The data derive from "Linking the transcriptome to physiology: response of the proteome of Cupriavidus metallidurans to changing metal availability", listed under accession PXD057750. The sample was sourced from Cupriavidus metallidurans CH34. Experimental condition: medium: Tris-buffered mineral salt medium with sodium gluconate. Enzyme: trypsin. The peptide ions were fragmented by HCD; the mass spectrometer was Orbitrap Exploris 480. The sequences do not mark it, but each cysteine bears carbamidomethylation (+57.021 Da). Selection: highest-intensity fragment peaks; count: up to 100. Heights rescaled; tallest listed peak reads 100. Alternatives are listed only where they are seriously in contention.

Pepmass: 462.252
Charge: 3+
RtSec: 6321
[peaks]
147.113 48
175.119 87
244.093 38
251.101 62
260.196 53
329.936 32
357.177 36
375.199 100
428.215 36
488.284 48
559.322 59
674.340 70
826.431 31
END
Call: NELALAVDAIAER
Confidence in the match: 99%
Next best: none
Elemental formula: C59H101N17O21
Calculated mass: 1383.7358 Da
Share of listed intensity explained: 62%
From protein: DNA protection during starvation or oxydative stress transcription regulator protein Metalloregulation DNA-binding stress protein (dpsA, Q1LJ63)
Protein positions: 63-75
Species: Cupriavidus metallidurans
Termini: one end was not made by the enzyme
Order not fixed by the main ion series: N1-E2, L5-D8, A11-E12
Matched peaks:
ion	m/z
y1	175.119
b2	244.093
b3	357.177
y3	375.199
b4	428.215
y4	488.284
y5	559.322
b8	826.431